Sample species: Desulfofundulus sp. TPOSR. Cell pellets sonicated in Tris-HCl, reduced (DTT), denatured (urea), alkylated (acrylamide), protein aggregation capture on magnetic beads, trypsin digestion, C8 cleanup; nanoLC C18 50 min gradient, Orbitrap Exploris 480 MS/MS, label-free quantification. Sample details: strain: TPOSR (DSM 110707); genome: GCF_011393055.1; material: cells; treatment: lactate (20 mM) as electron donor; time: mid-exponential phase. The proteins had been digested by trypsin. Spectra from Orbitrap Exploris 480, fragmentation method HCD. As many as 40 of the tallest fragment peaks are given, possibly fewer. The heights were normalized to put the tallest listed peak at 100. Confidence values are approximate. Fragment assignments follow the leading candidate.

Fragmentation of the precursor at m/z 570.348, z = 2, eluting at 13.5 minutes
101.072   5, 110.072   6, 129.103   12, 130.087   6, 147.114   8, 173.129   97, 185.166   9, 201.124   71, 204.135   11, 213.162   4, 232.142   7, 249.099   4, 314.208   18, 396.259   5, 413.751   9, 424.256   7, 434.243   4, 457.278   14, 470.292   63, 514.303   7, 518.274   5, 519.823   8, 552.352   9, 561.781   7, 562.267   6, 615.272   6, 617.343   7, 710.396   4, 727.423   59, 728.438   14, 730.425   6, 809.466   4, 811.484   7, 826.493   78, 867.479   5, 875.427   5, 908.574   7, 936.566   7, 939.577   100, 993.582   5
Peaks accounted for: 939.577 y9 | 173.129 a2 | 826.493 y8 | 201.124 b2 | 470.292 b5 | 727.423 y7 | 314.208 b3 | 129.103 y1-H2O | 204.135 y2 | 413.751 y8++ | 185.166 int VI-CO | 519.823 y10++ | 147.114 y1 | 908.574 a9 | 514.303 y5 | 936.566 b9 | 130.087 y1-NH3 | 993.582 b10 | 213.162 int VI | 710.396 y7-NH3 | 809.466 y8-NH3
Interpretation: TVIVGRPNVGK (90%)
Mods: none | Formula: C50H90N16O14 | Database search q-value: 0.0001 | Protein match: tRNA modification GTPase MnmE (mnmE, A0A1M6D2D5) | Protein positions: 225-235 | Precursor neutral mass: 1138.681 Da | Order not shown by the fragments: P7-V9